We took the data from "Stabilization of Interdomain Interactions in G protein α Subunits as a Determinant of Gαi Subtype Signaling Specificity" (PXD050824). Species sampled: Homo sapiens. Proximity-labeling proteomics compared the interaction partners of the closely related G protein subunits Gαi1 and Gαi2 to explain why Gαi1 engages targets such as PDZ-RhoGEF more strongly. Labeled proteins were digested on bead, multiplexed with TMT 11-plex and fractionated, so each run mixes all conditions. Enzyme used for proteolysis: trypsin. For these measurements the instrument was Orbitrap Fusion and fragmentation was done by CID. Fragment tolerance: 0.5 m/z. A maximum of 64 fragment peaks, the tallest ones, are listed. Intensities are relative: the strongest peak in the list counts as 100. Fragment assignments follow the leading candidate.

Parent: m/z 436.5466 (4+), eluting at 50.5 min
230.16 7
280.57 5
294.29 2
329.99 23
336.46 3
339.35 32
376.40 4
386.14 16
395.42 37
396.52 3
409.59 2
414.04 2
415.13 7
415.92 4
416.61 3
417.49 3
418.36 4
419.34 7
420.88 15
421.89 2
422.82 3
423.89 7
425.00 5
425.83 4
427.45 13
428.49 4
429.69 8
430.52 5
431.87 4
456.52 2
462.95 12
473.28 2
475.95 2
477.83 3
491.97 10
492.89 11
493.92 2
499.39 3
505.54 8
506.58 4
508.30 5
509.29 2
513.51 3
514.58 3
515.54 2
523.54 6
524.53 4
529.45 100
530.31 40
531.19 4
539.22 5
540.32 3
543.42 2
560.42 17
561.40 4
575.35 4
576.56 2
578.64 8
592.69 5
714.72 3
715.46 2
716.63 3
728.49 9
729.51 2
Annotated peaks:
329.99,b2++
376.40,y1
395.42,b5+++
560.42,y3
561.40,y3 isotope
728.49,y5
729.51,y5 isotope
Candidates:
- (tmt)-K(tmt)AK(tmt)PAPSK(tmt), fairly high
Calculated mass: 1742.1590 Da
Error: -1.0 ppm
Bonds covered: 4 of 7
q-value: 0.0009
Residues whose order the peaks leave open: K1-A2, P4-A5, P6-S7